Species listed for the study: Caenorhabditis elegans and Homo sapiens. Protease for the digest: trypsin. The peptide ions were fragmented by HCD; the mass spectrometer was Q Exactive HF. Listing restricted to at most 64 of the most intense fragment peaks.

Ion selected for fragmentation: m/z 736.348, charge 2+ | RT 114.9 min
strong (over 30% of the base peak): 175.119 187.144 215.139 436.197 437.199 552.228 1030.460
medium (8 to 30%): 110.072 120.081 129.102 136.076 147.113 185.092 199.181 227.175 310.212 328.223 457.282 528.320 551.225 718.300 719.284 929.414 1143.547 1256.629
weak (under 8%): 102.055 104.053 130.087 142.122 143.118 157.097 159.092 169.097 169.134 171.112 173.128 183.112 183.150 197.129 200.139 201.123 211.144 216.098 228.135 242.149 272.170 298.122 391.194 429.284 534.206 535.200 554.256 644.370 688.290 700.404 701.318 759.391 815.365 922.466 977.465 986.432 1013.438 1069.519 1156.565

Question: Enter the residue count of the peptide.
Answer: The peptide has 13 residues.

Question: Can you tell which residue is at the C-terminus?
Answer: Arginine, i.e. R.

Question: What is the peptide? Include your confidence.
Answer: {"SPMSFYDTTPLGR": "98%"}

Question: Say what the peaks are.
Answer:
immonium M: 104.053
immonium F: 120.081
immonium Y: 136.076
a2: 157.097
y1: 175.119
b2: 185.092
b3-H2O: 298.122
y6: 644.370
y7: 759.391
y8: 922.466
y9: 1069.519
y10: 1156.565
Likely co-fragmented peptide: TILITNNFYTDR (2+, m/z 735.89): b2 215.139, b3 328.223, y3 391.194, y4 554.256, y6 815.365, y7 929.414, y8 1030.460, y9 1143.547, y10 1256.629